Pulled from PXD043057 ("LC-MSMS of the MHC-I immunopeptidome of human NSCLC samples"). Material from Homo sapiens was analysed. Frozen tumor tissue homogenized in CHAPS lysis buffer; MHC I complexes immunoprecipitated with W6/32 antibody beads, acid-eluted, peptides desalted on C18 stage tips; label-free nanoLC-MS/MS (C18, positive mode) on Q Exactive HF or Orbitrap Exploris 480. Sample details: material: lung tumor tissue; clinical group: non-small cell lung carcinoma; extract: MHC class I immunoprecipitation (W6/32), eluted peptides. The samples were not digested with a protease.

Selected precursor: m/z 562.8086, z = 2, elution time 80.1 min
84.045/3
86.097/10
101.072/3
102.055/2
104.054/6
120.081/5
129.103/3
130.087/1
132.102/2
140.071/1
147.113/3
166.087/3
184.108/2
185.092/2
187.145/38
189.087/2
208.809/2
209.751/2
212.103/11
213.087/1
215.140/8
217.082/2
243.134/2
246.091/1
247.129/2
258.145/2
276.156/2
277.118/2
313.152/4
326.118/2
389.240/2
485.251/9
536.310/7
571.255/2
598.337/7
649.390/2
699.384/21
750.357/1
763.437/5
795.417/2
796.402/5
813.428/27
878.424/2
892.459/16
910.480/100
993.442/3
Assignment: TLPNTIYRF
P(correct): 99%
Modified residues: none
Chemical formula: C53H81N13O14
Precursor mass error: +0.0 ppm
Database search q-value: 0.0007
From protein: Proto-oncogene tyrosine-protein kinase ROS (ROS1, P08922)
Residues whose order the peaks leave open: T1-L2, Y7-R8
Matched peaks: 86.097: imm. L/I | 120.081: imm. F | 166.087: y1 | 184.108: int(PN-28) | 187.145: a2 | 212.103: int(PN) | 215.140: b2 | 313.152: int(PNT) | 485.251: y3 | 598.337: y4 | 699.384: y5 | 795.417: y6-18 | 796.402: y6-17 | 813.428: y6 | 910.480: y7